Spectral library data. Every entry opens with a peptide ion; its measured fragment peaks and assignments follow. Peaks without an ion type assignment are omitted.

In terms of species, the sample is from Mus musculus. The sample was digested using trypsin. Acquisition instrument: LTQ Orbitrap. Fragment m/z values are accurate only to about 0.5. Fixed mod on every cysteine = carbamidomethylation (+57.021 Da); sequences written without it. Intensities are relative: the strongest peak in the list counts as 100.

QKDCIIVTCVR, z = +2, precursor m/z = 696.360
239.13	11	b(2)-H2O
354.24	6	b(3)-H2O
355.06	17	b(3)-NH3
434.11	19	y(3)
435.26	6	y(3) isotope
515.36	7	b(4)-NH3
535.21	89	y(4)
536.28	20	y(4) isotope
628.27	36	b(5)-NH3
629.39	7	b(5)-NH3 isotope
634.30	100	y(5)
635.30	26	y(5) isotope
687.28	75	precursor-H2O 2+
741.31	22	b(6)-NH3
742.43	12	b(6)-NH3 isotope
747.43	80	y(6)
748.39	27	y(6) isotope
840.43	38	b(7)-NH3
841.31	11	b(7)-NH3 isotope
857.41	8	b(7)
858.54	5	b(7) isotope
860.37	16	y(7)
941.46	13	b(8)-NH3
942.61	6	b(8)-NH3 isotope
1020.57	19	y(8)
1021.55	14	y(8) isotope
1135.51	41	y(9)
1200.69	7	b(10)-NH3
Probability correct: 99%